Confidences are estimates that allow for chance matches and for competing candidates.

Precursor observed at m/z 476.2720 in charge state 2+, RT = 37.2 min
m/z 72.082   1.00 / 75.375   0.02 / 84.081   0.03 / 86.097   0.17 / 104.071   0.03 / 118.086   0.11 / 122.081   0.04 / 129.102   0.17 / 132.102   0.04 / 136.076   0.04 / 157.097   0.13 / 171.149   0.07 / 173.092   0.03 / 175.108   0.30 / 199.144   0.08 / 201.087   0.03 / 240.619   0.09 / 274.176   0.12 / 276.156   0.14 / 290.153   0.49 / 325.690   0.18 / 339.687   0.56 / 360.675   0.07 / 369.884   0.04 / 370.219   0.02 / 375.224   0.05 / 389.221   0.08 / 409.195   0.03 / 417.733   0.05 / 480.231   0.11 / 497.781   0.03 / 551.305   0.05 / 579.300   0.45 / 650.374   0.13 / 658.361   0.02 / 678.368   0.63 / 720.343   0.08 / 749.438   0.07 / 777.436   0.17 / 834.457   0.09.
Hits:
1. RDHAVVVGV [0.99]
Mods: none
Share of listed intensity explained: 80%
Bond coverage: 6 of 8
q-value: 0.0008
Residues whose order the peaks leave open: R1-H3
Annotated peaks: 118.086: y(1)+; 175.108: y(2)+; 274.176: y(3)+; 409.195: b(3)+; 480.231: b(4)+; 240.619: b(4)++; 579.300: b(5)+; 290.153: b(5)++; 678.368: b(6)+; 339.687: b(6)++; 777.436: b(7)+; 389.221: b(7)++; 834.457: b(8)+; 417.733: b(8)++; 157.097: y(2)-H2O+; 551.305: a(5)+; 650.374: a(6)+; 749.438: a(7)+; 171.149: internal VV-CO; 199.144: internal VV; 72.082: Imm-V

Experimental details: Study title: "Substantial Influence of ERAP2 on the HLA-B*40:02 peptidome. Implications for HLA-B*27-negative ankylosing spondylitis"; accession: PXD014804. Derived from Homo sapiens. A protease was not used on the sample before the peptides were measured. These are HCD spectra acquired on Q Exactive.